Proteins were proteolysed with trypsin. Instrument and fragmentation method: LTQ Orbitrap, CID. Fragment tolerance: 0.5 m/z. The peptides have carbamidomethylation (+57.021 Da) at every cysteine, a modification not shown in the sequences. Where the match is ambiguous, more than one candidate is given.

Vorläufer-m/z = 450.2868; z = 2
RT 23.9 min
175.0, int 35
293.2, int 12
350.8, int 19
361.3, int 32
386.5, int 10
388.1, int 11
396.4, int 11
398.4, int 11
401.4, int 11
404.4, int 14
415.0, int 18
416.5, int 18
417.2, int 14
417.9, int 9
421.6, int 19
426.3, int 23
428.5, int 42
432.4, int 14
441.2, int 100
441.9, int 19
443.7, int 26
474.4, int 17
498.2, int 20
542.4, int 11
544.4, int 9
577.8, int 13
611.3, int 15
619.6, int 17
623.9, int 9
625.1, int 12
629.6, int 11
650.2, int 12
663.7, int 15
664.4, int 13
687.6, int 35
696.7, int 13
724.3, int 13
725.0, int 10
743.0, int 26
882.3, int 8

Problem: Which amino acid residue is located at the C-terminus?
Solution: It is arginine (R).

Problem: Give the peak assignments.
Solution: y(1) +R 175.0; y(3) +VS 361.3; y(4) +I 474.4; y(6) +NV 687.6; b(4) 426.3; p-H2O(2+) 441.2

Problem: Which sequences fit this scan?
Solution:
1. LVNVIVSR - 90%

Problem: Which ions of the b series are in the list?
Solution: b4.

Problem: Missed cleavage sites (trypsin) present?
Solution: None were missed.

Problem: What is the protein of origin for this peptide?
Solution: D-methionine-binding lipoprotein MetQ (metQ, A0A136WEB0, Anaerotignum neopropionicum), residues 246 to 253.